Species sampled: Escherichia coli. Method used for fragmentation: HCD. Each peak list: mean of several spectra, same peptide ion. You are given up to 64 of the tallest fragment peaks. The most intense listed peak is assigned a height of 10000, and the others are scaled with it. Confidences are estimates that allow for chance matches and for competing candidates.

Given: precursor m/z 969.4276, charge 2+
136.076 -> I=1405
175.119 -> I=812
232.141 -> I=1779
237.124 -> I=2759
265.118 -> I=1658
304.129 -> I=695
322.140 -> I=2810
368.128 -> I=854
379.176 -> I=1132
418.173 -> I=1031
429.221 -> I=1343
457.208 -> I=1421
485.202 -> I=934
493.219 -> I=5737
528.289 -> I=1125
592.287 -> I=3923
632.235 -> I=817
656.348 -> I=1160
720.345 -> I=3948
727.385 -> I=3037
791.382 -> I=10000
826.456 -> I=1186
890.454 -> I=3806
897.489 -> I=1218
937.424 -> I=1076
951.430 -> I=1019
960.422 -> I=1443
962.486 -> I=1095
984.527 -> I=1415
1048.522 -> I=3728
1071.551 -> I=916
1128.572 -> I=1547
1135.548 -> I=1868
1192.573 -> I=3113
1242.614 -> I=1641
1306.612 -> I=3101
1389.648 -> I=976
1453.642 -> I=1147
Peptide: TYGYM(+15.99)NGSSAVAQVNM(+15.99)GR
Probability correct: 99%
Mods: oxidation on M5 and oxidation on M16
Elemental formula: C79H124N24O29S2
Explained intensity: 97%
Bonds covered: 15 of 17
Peak annotations:
m/z 175.12: y1
m/z 232.14: y2
m/z 379.18: y3
m/z 493.22: y4
m/z 592.29: y5
m/z 720.35: y6
m/z 791.38: y7
m/z 890.45: y8
m/z 1048.52: y10
m/z 1135.55: y11
m/z 1192.57: y12
m/z 1306.61: y13
m/z 1453.64: y14
m/z 265.12: b2
m/z 322.14: b3
m/z 485.20: b4
m/z 632.24: b5
m/z 429.22: y4-CH4SO
m/z 528.29: y5-CH4SO
m/z 656.35: y6-CH4SO
m/z 727.39: y7-CH4SO
m/z 826.46: y8-CH4SO
m/z 897.49: y9-CH4SO
m/z 984.53: y10-CH4SO
m/z 1071.55: y11-CH4SO
m/z 1128.57: y12-CH4SO
m/z 1242.61: y13-CH4SO
m/z 1389.65: y14-CH4SO
m/z 304.13: b3-H2O
m/z 237.12: a2
m/z 457.21: a4
m/z 937.42: precursor-CH4SO++
m/z 960.42: precursor-H2O++
m/z 368.13: int(GYM(+15.99))
m/z 418.17: int(VNM(+15.99)G)
m/z 136.08: Imm-Y